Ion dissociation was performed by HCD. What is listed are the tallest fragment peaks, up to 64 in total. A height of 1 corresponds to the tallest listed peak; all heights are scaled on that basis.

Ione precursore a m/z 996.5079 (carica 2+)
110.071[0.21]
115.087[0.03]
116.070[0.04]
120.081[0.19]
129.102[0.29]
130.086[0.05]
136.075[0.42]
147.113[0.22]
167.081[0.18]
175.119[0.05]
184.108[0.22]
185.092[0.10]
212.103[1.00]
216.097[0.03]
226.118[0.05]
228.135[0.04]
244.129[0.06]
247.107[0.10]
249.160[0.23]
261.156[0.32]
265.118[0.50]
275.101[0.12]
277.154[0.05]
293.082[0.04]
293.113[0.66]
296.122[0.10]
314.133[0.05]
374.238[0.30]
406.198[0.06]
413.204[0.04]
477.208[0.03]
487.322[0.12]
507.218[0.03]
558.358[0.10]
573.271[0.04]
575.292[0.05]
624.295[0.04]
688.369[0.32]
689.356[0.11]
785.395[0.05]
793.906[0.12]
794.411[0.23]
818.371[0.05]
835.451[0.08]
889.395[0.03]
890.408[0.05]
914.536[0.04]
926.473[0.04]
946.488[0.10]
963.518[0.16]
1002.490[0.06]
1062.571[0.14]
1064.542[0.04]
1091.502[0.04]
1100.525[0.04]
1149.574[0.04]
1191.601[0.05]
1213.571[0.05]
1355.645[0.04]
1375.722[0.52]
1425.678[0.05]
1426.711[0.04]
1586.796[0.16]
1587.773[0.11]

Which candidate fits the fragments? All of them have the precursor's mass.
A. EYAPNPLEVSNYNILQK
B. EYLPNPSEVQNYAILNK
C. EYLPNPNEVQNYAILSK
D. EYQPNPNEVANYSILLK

It's B: EYLPNPSEVQNYAILNK. Matched b and y fragment ions: 4 for A, 13 for B, 7 for C and 2 for D.

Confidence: secure
Fragment annotation: 129.102 y1-H2O+, 130.086 y1-NH3+, 136.075 Imm-Y, 147.113 y1+, 167.081 int. PS-H2O, 184.108 int. PN-CO, 185.092 int. PS, 212.103 int. PN, 228.135 int. VQ, 244.129 y2-NH3+, 249.160 int. YL-CO, 261.156 y2+, 265.118 a2+, 275.101 b2-H2O+, 277.154 int. YL, 293.113 b2+, 296.122 int. PSE-H2O, 314.133 int. PSE, 374.238 y3+, 406.198 b3+, 413.204 int. PSEV, 477.208 int. QNYA, 487.322 y4+, 558.358 y5+, 624.295 int. PNPSEV, 688.369 y12++, 785.395 y14-NH3++, 793.906 y14++, 835.451 y7+, 946.488 y8-NH3+, 963.518 y8+, 1375.722 y12+, 1586.796 y14+